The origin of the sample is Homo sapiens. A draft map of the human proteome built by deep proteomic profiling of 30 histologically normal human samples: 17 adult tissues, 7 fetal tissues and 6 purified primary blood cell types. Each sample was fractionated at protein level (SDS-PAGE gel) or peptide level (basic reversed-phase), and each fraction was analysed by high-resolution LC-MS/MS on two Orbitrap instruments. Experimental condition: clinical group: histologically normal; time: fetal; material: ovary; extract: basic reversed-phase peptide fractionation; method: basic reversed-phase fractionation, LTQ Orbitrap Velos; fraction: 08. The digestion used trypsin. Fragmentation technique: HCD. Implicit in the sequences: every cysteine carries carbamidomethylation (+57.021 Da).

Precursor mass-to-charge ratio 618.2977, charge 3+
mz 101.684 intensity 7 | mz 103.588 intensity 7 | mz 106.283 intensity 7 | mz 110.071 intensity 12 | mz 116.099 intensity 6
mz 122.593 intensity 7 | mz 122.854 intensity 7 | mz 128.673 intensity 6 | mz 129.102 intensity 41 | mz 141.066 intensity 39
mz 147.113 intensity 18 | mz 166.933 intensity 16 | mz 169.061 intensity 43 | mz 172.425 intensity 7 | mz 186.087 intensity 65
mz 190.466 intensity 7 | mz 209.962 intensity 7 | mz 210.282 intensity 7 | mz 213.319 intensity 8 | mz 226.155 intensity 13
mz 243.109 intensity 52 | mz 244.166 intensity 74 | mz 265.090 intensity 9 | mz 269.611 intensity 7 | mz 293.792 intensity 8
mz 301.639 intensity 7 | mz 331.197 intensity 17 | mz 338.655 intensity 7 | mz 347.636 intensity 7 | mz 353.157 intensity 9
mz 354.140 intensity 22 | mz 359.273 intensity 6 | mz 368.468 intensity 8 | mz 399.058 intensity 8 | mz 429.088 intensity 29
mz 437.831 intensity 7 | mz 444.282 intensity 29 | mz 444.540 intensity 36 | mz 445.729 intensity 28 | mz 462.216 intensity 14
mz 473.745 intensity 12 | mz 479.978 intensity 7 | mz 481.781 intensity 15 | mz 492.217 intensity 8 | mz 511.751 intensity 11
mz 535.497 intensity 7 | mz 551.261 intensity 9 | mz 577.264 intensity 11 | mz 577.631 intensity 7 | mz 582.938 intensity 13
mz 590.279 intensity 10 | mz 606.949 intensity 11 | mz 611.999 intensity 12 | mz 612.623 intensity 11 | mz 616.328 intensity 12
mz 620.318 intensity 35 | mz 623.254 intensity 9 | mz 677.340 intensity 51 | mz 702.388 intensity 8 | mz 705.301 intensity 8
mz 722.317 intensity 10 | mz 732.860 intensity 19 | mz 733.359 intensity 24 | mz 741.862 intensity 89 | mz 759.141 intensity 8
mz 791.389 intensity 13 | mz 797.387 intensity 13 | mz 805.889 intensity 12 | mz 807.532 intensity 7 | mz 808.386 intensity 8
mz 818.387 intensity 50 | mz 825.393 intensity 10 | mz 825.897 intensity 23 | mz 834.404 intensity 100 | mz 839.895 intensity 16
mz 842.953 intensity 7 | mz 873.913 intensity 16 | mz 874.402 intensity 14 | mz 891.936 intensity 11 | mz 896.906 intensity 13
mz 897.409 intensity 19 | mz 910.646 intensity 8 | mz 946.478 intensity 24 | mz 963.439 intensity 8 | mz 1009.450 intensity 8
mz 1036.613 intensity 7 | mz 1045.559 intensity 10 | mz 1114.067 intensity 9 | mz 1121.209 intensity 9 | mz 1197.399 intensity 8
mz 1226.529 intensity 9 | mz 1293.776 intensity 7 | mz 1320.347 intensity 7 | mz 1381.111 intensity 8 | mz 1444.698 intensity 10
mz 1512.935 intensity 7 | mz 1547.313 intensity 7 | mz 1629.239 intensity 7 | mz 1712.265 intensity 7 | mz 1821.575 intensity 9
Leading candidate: ANGQENGHVKSN(deam)GDLSPK
Est. probability: 99%
Modifications: deamidation on N12; Error: +0.1 ppm; Explained intensity: 54%; Bonds covered: 13 of 17; Order not fixed by the main ion series: A1-N2, G7-H8, S11-N12, G13-D14
Annotation:
mz,ion
110.071,imm. H
129.102,y1-H2O
147.113,y1
169.061,b2-NH3
186.087,b2
226.155,y2-H2O
243.109,b3
244.166,y2
331.197,y3
353.157,b4-H2O
354.140,b4-NH3
444.282,y4
473.745,y9++
612.623,precursor-NH3+++
616.328,y6
620.318,y12++
677.340,y13++
705.301,b14++
732.860,y14-H2O++
733.359,y14-H2O++ isotope
741.862,y14++
805.889,y15++
818.387,y8
825.393,y16-H2O++
825.897,y16-NH3++
834.404,y16++
946.478,y9
1045.559,y10